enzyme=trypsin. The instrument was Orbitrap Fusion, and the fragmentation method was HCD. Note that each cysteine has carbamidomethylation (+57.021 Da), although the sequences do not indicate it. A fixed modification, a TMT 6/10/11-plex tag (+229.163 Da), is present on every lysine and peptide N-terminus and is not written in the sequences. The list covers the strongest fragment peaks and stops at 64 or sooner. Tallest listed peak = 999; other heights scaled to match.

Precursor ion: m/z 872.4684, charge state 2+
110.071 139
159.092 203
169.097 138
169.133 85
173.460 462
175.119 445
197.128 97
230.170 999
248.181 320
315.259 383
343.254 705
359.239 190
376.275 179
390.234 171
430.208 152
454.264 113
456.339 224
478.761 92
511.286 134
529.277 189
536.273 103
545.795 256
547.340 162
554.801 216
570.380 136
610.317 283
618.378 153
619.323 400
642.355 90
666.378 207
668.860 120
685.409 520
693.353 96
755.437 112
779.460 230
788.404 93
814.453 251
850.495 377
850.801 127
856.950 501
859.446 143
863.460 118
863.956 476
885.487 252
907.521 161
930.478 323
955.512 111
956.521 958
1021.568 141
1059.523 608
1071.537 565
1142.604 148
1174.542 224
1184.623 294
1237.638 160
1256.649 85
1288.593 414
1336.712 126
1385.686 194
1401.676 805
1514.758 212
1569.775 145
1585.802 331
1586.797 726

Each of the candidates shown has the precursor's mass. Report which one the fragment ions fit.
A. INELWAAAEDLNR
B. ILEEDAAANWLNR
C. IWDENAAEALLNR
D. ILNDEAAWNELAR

Choice D (ILNDEAAWNELAR).

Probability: 0.99
Ions assigned: 230.170 [intact tag]; 956.521 [b7+]; 1401.676 [y12+]; 343.254 [b1+]; 1059.523 [y9+]; 685.409 [b4+]; 863.956 [prec-NH3++]; 175.119 [y1+]; 1288.593 [y11+]; 315.259 [a1+]; 930.478 [y8+]; 885.487 [b6+]; 814.453 [b5+]; 1174.542 [y10+]; 456.339 [b2+]; 159.092 [imm(W)]; 1385.686 [b10+]; 359.239 [y3+]; 1142.604 [b8+]; 859.446 [y7+]; 570.380 [b3+]; 863.460 [prec-H2O++]; 788.404 [y6+]; 1256.649 [b9+]